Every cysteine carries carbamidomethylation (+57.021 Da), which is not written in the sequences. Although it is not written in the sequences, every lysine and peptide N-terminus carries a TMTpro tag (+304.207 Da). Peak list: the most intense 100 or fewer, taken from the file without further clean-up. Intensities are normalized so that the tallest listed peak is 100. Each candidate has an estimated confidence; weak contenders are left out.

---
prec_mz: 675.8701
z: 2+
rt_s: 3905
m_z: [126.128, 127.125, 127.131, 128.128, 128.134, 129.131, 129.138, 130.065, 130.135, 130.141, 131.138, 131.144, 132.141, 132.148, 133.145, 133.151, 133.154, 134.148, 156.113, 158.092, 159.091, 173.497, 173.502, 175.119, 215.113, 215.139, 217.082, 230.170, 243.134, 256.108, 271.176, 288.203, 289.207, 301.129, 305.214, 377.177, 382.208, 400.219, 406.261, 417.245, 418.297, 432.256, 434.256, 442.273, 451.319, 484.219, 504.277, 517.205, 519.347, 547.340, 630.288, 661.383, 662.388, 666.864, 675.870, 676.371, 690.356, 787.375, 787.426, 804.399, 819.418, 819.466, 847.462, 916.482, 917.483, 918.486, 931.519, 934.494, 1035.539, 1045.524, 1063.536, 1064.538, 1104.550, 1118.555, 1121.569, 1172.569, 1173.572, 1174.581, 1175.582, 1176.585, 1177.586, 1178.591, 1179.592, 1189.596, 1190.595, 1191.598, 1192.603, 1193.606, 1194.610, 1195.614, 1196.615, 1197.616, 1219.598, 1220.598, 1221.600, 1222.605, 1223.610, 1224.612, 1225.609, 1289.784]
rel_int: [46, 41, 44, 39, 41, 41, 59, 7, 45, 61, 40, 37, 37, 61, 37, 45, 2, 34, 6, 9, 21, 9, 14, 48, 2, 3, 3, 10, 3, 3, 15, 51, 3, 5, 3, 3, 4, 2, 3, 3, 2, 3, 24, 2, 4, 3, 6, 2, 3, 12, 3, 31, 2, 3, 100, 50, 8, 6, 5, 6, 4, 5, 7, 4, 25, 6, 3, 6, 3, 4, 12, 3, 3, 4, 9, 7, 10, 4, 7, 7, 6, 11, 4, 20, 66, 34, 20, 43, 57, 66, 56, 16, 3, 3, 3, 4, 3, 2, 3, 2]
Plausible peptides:
- ELNWSELR 0.99
Elemental formula: C54[13C]7H96N14[15N]2O18
Calculated monoisotopic mass: 1349.7264 Da
Mass error: -0.6 ppm
Intensity explained: 68%
Backbone bonds with an ion: 7 of 7
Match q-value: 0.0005
From protein: Glycerol-3-phosphate dehydrogenase, mitochondrial (Gpd2, P35571)
Taxon: Rattus norvegicus
Observed mass: 1349.726 Da
Order taken from the database: none
Fragment annotation:
reporter 126.128
reporter 127.125
reporter 127.131
reporter 128.128
reporter 128.134
reporter 129.131
reporter 129.138
reporter 130.135
reporter 130.141
reporter 131.138
reporter 131.144
reporter 132.141
reporter 132.148
reporter 133.145
reporter 133.151
reporter 133.154
reporter 134.148
y1-17 158.092
imm W 159.091
y1 175.119
y2-17 271.176
y2 288.203
y2+i 289.207
whole tag 305.214
y3-17 400.219
a1 406.261
y3 417.245
b1 434.256
y4 504.277
NWSE internal 517.205
a2 519.347
b2 547.340
b3 661.383
b3+i 662.388
p-18^2 666.864
p^2 675.870
p^2+i 676.371
y5 690.356
y6-17 787.375
y6 804.399
a4 819.466
b4 847.462
b5-18 916.482
y7 917.483
y7+i 918.486
b5 934.494
a6 1035.539
b6-18 1045.524
b6 1063.536
b6+i 1064.538

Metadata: The sample derives from Rattus norvegicus. Sample conditions: material: whole brain. Proteolysis was carried out with trypsin. Measured on Orbitrap Fusion (HCD).